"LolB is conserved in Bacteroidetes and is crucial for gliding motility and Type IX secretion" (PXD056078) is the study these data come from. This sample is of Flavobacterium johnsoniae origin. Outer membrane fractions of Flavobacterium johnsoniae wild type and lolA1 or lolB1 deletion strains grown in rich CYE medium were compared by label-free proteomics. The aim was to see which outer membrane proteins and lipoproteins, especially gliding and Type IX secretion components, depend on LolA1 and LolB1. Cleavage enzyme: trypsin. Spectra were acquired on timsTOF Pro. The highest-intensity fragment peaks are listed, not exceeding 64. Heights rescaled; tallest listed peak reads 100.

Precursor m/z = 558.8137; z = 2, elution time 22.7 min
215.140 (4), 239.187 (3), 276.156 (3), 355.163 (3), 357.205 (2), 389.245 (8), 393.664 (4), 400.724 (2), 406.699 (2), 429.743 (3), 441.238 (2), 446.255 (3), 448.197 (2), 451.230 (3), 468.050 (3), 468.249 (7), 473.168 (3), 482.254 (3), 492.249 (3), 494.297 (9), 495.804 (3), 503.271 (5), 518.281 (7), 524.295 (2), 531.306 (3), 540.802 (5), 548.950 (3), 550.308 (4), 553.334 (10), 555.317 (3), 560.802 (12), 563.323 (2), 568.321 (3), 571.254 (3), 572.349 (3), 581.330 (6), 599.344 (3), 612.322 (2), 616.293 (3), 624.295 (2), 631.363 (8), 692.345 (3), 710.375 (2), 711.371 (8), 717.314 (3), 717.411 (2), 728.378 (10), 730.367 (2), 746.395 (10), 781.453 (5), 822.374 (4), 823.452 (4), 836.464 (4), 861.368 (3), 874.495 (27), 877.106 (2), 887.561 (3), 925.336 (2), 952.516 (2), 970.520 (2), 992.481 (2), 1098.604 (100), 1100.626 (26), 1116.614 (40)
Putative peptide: EIKDLEIEK
Chance of being right: 0.99
PTMs: none
Chemical formula: C49H85N11O18
Precursor error: +4.9 ppm
Matched intensity: 36%
Cleavages seen: 8 of 8
Neutral mass: 1115.613 Da
Peak identities: 1116.614 p, 874.495 y7, 746.395 y6, 728.378 b6, 494.297 y8++, 389.245 y3, 631.363 y5, 468.249 b4-H2O, 518.281 y4, 581.330 b5-H2O, 550.308 p-NH3++, 215.140 a2, 823.452 b7-H2O, 599.344 b5, 276.156 y2, 710.375 b6-H2O, 970.520 b8, 952.516 b8-H2O